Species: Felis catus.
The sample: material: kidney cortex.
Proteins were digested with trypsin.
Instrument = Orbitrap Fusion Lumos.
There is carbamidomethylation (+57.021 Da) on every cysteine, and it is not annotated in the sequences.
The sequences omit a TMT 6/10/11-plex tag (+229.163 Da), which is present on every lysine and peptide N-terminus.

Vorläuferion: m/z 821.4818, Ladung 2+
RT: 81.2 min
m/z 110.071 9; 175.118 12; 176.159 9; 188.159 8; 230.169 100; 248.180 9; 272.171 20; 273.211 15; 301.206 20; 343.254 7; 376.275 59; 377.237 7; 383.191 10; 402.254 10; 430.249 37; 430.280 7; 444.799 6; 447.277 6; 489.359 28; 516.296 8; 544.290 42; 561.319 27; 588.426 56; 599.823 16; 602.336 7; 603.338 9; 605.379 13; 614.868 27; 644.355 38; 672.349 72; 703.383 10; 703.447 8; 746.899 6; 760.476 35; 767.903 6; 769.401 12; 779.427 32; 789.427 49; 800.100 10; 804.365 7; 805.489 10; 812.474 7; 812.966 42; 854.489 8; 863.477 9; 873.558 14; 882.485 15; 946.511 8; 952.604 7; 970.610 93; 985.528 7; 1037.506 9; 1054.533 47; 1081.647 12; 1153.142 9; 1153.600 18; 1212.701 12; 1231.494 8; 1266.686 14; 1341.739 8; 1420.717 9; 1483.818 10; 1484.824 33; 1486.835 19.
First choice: AENQPIGDVLK
Conf.: confident, 99%
Elemental formula: C67[13C]8H126N16[15N]2O22
Precursor mass error: -0.8 ppm
Backbone bonds with an ion: 10 of 10
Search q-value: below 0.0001
Species: Felis catus
Measured neutral mass: 1640.949 Da
Assigned peaks:
m/z 110.071 9 (?); 175.118 12 (?); 176.159 9 (?); 188.159 8 (?); 230.169 100 (cleaved tag); 248.180 9 (?); 272.171 20 (?); 273.211 15 (a1+); 301.206 20 (b1+); 343.254 7 (?); 376.275 59 (y1+); 377.237 7 (?); 383.191 10 (internal PIGD); 402.254 10 (a2+); 430.249 37 (b2+); 430.280 7 (?); 444.799 6 (?); 447.277 6 (?); 489.359 28 (y2+); 516.296 8 (a3+); 544.290 42 (b3+); 561.319 27 (?); 588.426 56 (y3+); 599.823 16 (?); 602.336 7 (?); 603.338 9 (?); 605.379 13 (?); 614.868 27 (?); 644.355 38 (a4+); 672.349 72 (b4+); 703.383 10 (?); 703.447 8 (y4+); 746.899 6 (?); 760.476 35 (y5+); 767.903 6 (?); 769.401 12 (b5+); 779.427 32 (?); 789.427 49 (?); 800.100 10 (?); 804.365 7 (?); 805.489 10 (?); 812.474 7 (precursor-H2O++); 812.966 42 (precursor-NH3++); 854.489 8 (a6+); 863.477 9 (?); 873.558 14 (y6+); 882.485 15 (b6+); 946.511 8 (?); 952.604 7 (y7-H2O+); 970.610 93 (y7+); 985.528 7 (?); 1037.506 9 (b8-NH3+); 1054.533 47 (b8+); 1081.647 12 (y8-NH3+); 1153.142 9 (?); 1153.600 18 (b9+); 1212.701 12 (y9+); 1231.494 8 (?); 1266.686 14 (b10+); 1341.739 8 (?); 1420.717 9 (?); 1483.818 10 (?); 1484.824 33 (?); 1486.835 19 (?).